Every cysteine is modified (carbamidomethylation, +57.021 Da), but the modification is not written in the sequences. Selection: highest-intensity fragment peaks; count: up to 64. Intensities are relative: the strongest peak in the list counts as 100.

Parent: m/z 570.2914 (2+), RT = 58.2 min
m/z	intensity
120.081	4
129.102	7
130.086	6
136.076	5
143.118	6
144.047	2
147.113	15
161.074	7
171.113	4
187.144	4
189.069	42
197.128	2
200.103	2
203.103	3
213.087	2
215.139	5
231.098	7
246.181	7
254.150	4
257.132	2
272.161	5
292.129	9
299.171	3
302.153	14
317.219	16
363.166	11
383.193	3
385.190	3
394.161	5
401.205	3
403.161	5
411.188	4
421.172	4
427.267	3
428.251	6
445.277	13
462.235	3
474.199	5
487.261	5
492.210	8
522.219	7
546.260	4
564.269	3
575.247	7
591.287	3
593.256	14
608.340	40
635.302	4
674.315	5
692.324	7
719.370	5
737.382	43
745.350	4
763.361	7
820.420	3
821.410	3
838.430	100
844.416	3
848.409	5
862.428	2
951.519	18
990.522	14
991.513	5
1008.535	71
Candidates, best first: {"MGLTEYQAVK": "confident"}
Modified residues: none; Molecular formula: C50H82N12O16S; Calculated monoisotopic mass: 1138.5692 Da; Explained intensity: 85%; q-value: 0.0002; Residues whose order the peaks leave open: none
Ion assignments:
129.102  y1-18
130.086  y1-17
136.076  Imm-Y
143.118  int GL-28
147.113  y1
161.074  a2
171.113  int GL
187.144  int LT-28
189.069  b2
197.128  int LT-18
200.103  int QA
203.103  int TE-28
213.087  int TE-18
215.139  int LT
231.098  int TE
246.181  y2
254.150  int GLT-18
272.161  int GLT
292.129  int YQ
299.171  int QAV
302.153  b3
317.219  y3
363.166  int YQA
385.190  b4-18
394.161  int TEY
401.205  int GLTE
403.161  int EYQ-18
421.172  int EYQ
427.267  y4-18
428.251  y4-17
445.277  y4
462.235  int YQAV
492.210  int EYQA
522.219  int TEYQ
608.340  y5
719.370  y6-18
737.382  y6
820.420  y7-18
821.410  y7-17
838.430  y7
951.519  y8
990.522  y9-18
991.513  y9-17
1008.535  y9

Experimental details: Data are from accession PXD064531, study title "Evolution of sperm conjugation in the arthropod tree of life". Sample details: organism: Cuerna striata; material: spermatostyles (pooled from several males); extract: SDS-PAGE gel slice, in-gel tryptic digest; fraction: gel slice 4. Proteins were subjected to digestion with trypsin. What were the spectra measured on? Orbitrap Fusion Lumos.